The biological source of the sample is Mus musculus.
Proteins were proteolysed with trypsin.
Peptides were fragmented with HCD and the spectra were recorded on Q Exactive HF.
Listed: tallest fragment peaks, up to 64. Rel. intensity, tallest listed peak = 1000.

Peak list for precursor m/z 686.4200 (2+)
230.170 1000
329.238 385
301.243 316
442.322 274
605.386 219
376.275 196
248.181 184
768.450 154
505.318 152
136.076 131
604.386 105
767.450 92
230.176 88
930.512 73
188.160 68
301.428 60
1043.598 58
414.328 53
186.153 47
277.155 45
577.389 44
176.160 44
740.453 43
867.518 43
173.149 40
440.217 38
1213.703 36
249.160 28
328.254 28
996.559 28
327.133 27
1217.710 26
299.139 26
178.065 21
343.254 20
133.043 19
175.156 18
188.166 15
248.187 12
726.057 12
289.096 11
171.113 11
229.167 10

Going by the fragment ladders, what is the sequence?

The precursor appears at m/z 686.4200 with charge 2+; its neutral mass is 1370.825 Da.

y ladder, read from the C-terminal end, beginning with water plus a proton (19.018):
y1 376.275: +357.257 = K(+229.16)
y2 505.318: +129.043 = E
y3 604.386: +99.068 = V
y4 767.450: +163.064 = Y
y5 930.512: +163.062 = Y
y6 1043.598: +113.086 = L/I
Spacing between the final y ion and MH+: 328.23 = V with the terminal +229.16

b-ion ladder, read starting at the N-terminus, from a single proton (1.007):
b1 329.238: +328.231 = V with the terminal +229.16
b2 442.322: +113.084 = L/I
b3 605.386: +163.064 = Y
b4 768.450: +163.064 = Y
b5 867.518: +99.068 = V
b6 996.559: +129.041 = E
The whole peptide (MH+ - H2O) lies 357.26 above the last b ion, matching K(+229.16)

The matched peptide reads [TMT6plex]-VLYYVEK[TMT6plex] and has a calculated mass of 1370.822 Da. These steps cannot tell L from I.

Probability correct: 99%
Explained peaks:
imm Y 136.076
whole tag 230.170
int. LY-CO 249.160
int. LY 277.155
int. YY-CO 299.139
a1 301.243
int. YY 327.133
b1 329.238
y1 376.275
a2 414.328
int. LYY 440.217
b2 442.322
y2 505.318
a3 577.389
y3 604.386
b3 605.386
a4 740.453
y4 767.450
b4 768.450
b5 867.518
y5 930.512
b6 996.559
y6 1043.598